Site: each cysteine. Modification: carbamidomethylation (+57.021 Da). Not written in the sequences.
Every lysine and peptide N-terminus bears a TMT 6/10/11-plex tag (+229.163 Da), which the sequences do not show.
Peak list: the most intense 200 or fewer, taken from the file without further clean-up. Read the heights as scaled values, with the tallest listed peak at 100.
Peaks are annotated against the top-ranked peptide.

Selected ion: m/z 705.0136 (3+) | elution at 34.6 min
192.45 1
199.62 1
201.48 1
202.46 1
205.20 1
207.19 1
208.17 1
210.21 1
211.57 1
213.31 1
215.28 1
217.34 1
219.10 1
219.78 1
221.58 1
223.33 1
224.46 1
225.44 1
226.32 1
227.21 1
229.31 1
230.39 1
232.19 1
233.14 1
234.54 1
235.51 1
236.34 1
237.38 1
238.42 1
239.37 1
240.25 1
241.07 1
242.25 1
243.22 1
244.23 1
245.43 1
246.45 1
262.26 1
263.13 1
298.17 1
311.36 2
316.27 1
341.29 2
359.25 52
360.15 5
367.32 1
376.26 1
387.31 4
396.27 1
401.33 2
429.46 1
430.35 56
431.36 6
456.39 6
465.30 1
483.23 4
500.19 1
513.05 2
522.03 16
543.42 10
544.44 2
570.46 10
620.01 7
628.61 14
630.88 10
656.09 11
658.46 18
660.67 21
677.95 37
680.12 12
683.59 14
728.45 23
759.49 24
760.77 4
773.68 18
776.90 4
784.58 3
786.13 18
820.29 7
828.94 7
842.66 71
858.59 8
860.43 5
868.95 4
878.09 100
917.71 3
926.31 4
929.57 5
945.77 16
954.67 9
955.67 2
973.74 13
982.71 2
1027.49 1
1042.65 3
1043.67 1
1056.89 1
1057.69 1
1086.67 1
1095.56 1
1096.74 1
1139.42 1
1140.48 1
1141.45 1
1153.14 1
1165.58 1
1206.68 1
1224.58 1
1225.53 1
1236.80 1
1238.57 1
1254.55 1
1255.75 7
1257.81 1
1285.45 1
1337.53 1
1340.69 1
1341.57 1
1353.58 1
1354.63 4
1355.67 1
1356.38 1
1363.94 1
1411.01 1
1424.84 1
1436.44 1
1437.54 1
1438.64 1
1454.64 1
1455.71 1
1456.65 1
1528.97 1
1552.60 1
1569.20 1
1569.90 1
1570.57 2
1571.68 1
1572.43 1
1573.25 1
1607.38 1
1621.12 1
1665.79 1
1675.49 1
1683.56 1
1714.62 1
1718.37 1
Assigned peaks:
mz,ion
359.25,y3 +PSR
430.35,y4 +A
543.42,y5 +I
658.46,y6 +D
759.49,y7 +T
858.59,y8 +V
973.74,y9 +D
773.68,b5
387.31,b5(2+)
860.43,b6 +S
1255.75,b9 +S[Phospho]LD
628.61,b9(2+)
1354.63,b10 +V
677.95,b10(2+)
728.45,b11(2+) +T
786.13,b12(2+) +D
842.66,b13(2+) +I
878.09,b14(2+) +A
929.57,b7-H3PO4
1042.65,b8-H3PO4
522.03,b8-H3PO4(2+)
776.90,b12-H2O(2+)
828.94,b14-H3PO4(2+)
868.95,b14-H2O(2+)
917.71,b15-H2O(2+)
360.15,y3+i
431.36,y4+i
544.44,y5+i
1043.67,b8-H3PO4+i
1355.67,b10+i
Peptide: DDSIISS[Phospho]LDVTDIAPSR
How sure: 0.75
Could also be: DDSIIS[Phospho]SLDVTDIAPSR (confidence 0.25)
Protein's organism: Homo sapiens; Observed mass: 2112.019 Da

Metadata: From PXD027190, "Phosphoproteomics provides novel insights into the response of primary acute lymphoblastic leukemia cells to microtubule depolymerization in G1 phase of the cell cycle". In terms of species, the sample is from Homo sapiens. Recorded for this sample: strain: ALL-5 primary acute lymphoblastic leukemia cells; material: cells (G1 phase, elutriated); health: acute lymphoblastic leukemia; medium: Iscove's Modified Dulbecco's Medium with supplements; extract: phosphopeptide enriched (TiO2 and Fe-NTA). Digestion: trypsin. Measurements were performed with Orbitrap Fusion Lumos as the instrument. Low-resolution MS/MS; allow 0.5 m/z on fragment masses.